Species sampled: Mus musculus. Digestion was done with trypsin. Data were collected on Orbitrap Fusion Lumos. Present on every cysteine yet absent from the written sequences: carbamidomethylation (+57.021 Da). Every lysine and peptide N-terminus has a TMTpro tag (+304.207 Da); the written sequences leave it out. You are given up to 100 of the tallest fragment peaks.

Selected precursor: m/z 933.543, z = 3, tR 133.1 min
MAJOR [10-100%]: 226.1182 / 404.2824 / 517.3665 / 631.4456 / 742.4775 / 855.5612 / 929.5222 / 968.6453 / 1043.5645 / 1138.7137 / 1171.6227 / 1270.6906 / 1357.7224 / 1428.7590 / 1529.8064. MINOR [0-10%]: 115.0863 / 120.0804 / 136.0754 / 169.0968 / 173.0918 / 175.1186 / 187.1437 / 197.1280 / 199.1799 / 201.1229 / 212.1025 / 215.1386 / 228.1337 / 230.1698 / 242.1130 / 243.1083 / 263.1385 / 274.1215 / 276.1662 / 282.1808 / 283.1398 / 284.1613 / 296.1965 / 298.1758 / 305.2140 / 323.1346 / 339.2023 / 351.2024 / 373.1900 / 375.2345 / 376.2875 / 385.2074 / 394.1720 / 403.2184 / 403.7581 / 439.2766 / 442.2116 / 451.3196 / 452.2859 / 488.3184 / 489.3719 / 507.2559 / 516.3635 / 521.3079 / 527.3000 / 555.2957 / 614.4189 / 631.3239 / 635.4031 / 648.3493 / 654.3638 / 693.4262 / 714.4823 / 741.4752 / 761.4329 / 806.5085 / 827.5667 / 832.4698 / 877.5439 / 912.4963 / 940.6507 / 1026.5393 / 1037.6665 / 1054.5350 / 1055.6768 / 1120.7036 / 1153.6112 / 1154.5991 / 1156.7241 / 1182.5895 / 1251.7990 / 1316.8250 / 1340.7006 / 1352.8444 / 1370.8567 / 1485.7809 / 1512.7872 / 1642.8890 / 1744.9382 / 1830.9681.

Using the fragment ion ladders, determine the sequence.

The precursor at m/z 933.543 with charge 3+ has a neutral mass of 2797.607 Da.

Reading from the C-terminal end, the y series starts at water plus a proton (19.018):
y1 175.1186: +156.1008 = R
y2 276.1662: +101.0476 = T
y3 375.2345: +99.0683 = V
y4 488.3184: +113.0839 = L/I
y5 648.3493: +160.0309 = C(+57.02)
y6 761.4329: +113.0836 = L/I
y7 832.4698: +71.0369 = A
y8 929.5222: +97.0524 = P
y9 1043.5645: +114.0423 = N
y10 1171.6227: +128.0582 = Q
y11 1270.6906: +99.0679 = V
y12 1357.7224: +87.0318 = S
y13 1428.7590: +71.0366 = A
y14 1529.8064: +101.0474 = T
y15 1642.8890: +113.0826 = L/I
y17 1830.9681: +188.0791 = a gap that may be G + M, or S + T (this step gives no order)
Whole peptide (MH+) minus the last y ion: 967.65 = an unread stretch

b ions in order from the N-terminus, measured from a proton (1.007):
b1 404.2824: +403.2751 = V with the terminal +304.21
b2 517.3665: +113.0841 = L/I
b3 614.4189: +97.0524 = P
b4 742.4775: +128.0586 = Q
b5 855.5612: +113.0837 = L/I
b6 968.6453: +113.0841 = L/I
b7 1055.6768: +87.0315 = S
b8 1156.7241: +101.0473 = T
b10 1370.8567: +214.1326 = a gap that may be L/I + T (this step gives no order)

The matched peptide is VLPQLISTITASVQNPALCLVTR, calculated mass 2797.606 Da. These steps cannot tell L from I.

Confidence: 99%
Fragment assignments:
y1 +R: 175.1186
y2 +T: 276.1662
y3 +V: 375.2345
y4 +L: 488.3184
y5 +C: 648.3493
y6 +L: 761.4329
y7 +A: 832.4698
y8 +P: 929.5222
y9 +N: 1043.5645
y10 +Q: 1171.6227
y11 +V: 1270.6906
y12 +S: 1357.7224
y13 +A: 1428.7590
y14 +T: 1529.8064
y15 +I: 1642.8890
y17 +ST: 1830.9681
b1 +V: 404.2824
b2 +L: 517.3665
b3 +P: 614.4189
b4 +Q: 742.4775
b5 +L: 855.5612
b6 +I: 968.6453
b7 +S: 1055.6768
b8 +T: 1156.7241
b10 +IT: 1370.8567
y5-NH3: 631.3239
y8-NH3: 912.4963
y9-NH3: 1026.5393
y10-H2O: 1153.6112
y10-NH3: 1154.5991
y12-NH3: 1340.7006
y14-NH3: 1512.7872
b7-H2O: 1037.6665
b8-H2O: 1138.7137
b9-H2O: 1251.7990
b10-H2O: 1352.8444
a1: 376.2875
a2: 489.3719
a4: 714.4823
a5: 827.5667
a6: 940.6507
int. PA: 169.0968
int. TA: 173.0918
int. TI-CO: 187.1437
int. TI-H2O: 197.1280
int. IS: 201.1229
int. NP: 212.1025
int. TI: 215.1386
int. PQ: 226.1182
int. VQ: 228.1337
int. QN: 243.1083
int. LC: 274.1215
int. PAL: 282.1808
int. NPA: 283.1398
int. LPQ: 339.2023
int. CLV: 373.1900
int. STIT: 403.2184
int. PALC: 442.2116
int. LPQL: 452.2859
int. PALCL: 555.2957
int. PALCLV: 654.3638
intact tag: 305.2140